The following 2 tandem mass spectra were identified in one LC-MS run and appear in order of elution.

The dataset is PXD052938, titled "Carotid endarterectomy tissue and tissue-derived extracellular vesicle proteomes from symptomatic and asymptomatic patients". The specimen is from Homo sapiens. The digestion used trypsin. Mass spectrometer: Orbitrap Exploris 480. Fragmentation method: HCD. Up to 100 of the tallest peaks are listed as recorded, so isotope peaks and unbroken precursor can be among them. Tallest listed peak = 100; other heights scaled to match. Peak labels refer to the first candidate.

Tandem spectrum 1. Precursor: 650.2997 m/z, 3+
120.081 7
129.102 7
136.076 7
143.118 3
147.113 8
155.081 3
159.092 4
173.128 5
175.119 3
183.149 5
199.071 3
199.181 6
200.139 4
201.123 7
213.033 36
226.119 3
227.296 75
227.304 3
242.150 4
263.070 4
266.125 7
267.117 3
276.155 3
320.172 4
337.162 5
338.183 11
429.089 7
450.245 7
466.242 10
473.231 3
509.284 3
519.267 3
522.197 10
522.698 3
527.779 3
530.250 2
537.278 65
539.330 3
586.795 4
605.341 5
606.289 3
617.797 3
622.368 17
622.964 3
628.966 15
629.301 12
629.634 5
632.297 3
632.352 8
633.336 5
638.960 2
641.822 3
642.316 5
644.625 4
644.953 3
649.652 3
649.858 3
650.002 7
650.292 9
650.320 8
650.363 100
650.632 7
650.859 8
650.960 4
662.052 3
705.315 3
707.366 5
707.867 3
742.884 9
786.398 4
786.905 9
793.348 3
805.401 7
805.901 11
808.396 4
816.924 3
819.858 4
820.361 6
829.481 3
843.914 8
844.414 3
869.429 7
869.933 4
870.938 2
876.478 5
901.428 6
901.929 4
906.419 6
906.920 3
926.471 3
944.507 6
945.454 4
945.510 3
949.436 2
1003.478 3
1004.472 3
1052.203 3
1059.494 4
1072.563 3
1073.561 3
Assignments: y1 +R at 175.119, y7 at 808.396, y8 +H at 945.454, y8++ at 473.231, y9 +N at 1059.494, y9++ at 530.250, y10++ +L at 586.795, y12++ +LQ at 707.366, y13++ +A at 742.884, y14++ +S at 786.398, y15++ +D at 843.914, y16++ +D at 901.428, b2 +M[Oxidation]D at 263.070, y11-H2O++ at 641.822, y11-NH3++ at 642.316, b2-CH4SO at 199.071, b13-H2O++ at 705.315, parent-CH4SO+++ at 628.966, parent-NH3+++ at 644.625, imm(F) at 120.081, parent-CH4SO+++ 13C at 629.301, parent-CH4SO+++ 13C2 at 629.634, y12++ 13C at 707.867, y15++ 13C at 844.414, y16++ 13C at 901.929
Ranked matches:
1. M[Oxidation]DDSALQLNHTANEFAR	0.90
PTMs: oxidation on M1; Elemental formula: C80H125N25O30S; Calculated mass: 1947.8745 Da; Mass error: +1.4 ppm; Backbone bonds with an ion: 10 of 16; Protein's organism: Homo sapiens; Measured neutral mass: 1947.877 Da

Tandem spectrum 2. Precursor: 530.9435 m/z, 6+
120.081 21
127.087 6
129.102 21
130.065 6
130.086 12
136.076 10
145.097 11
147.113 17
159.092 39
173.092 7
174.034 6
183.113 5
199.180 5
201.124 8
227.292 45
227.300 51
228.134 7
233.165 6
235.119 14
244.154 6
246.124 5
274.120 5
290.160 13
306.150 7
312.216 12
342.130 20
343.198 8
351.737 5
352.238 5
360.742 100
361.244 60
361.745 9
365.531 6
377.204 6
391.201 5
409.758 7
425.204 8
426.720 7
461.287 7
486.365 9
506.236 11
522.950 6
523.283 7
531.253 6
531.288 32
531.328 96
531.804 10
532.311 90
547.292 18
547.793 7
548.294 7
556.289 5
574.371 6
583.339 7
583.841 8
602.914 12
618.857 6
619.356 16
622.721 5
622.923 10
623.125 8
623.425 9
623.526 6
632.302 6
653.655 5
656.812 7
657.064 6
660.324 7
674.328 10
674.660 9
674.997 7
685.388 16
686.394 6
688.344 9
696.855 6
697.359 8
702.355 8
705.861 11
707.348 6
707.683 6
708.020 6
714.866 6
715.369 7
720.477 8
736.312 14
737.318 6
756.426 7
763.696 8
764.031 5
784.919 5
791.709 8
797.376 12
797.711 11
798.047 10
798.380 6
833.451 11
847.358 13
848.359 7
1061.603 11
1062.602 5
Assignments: y1 +K at 147.113, y4 +LLL at 486.365, y5++ +H at 312.216, y6 +P at 720.477, y6++ at 360.742, y9 +PED at 1061.603, y14+++ at 522.950, b2 +AT at 173.092, b7 at 715.369, b8++ +H at 426.720, b10++ +IQ at 547.292, b13++ +FTS at 714.866, b18+++ at 674.328, b19+++ +V at 707.348, y1-H2O at 129.102, y1-NH3 at 130.086, b7-H2O at 697.359, b13-H2O++ at 705.861, a2 at 145.097, internal-PED at 342.130, internal-PHLL at 461.287, internal-PDHGV at 506.236, internal-PHLLL at 574.371, imm(F) at 120.081, imm(W) at 159.092, y6++ 13C at 361.244, y6++ 13C2 at 361.745, y14+++ 13C at 523.283, b10++ 13C at 547.793, b10++ 13C2 at 548.294, b18+++ 13C at 674.660, b18+++ 13C2 at 674.997, b19+++ 13C at 707.683, b19+++ 13C2 at 708.020, y9 13C at 1062.602
Ranked matches:
1. ATGREVTHIQFTSWPDHGVPEDPHLLLK	0.99
PTMs: none; Elemental formula: C144H218N40O42; Calculated mass: 3179.6152 Da; Mass error: +0.7 ppm; Backbone bonds with an ion: 12 of 27; Protein's organism: Homo sapiens; Measured neutral mass: 3179.617 Da